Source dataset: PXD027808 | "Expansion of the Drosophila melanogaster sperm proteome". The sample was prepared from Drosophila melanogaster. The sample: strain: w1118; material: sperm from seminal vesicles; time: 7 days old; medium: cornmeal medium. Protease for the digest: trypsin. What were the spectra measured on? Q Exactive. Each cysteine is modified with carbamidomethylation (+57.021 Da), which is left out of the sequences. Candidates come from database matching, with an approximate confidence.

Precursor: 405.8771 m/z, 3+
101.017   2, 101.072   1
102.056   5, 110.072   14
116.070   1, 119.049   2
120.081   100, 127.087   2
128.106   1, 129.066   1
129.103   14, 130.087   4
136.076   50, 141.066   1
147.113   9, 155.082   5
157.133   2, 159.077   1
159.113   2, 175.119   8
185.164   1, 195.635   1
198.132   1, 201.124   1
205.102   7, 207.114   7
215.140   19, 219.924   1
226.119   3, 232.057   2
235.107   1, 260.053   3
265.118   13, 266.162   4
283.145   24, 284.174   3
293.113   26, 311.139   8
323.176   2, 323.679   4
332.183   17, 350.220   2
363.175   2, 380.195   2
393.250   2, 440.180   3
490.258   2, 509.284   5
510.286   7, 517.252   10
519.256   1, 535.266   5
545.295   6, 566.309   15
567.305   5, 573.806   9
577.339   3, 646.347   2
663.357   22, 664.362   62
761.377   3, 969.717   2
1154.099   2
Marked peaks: 101.072 = Q immonium, 102.056 = E immonium, 110.072 = H immonium, 120.081 = F immonium, 127.087 = internal-PG-CO, 129.103 = y(1)-H2O, 130.087 = y(1)-NH3, 136.076 = Y immonium, 147.113 = y(1), 155.082 = internal-PG, 226.119 = internal-PQ, 265.118 = internal-YE-CO, 266.162 = y(2)-H2O, 283.145 = a(2), 284.174 = y(2), 293.113 = internal-YE, 311.139 = b(2), 332.183 = y(6)^2, 380.195 = internal-PGPQ, 440.180 = b(3), 509.284 = y(4), 517.252 = internal-PGPQH, 535.266 = b(9)^2, 566.309 = y(5), 663.357 = y(6)
Leading candidate: FYELPGPQHK [99%]
PTMs: none
Calculated monoisotopic mass: 1214.6084 Da
Precursor mass error: +0.9 ppm
Explained intensity: 67%
Bonds covered: 7 of 9
Taxon: Drosophila melanogaster
Order taken from the database: F1-Y2, P7-Q8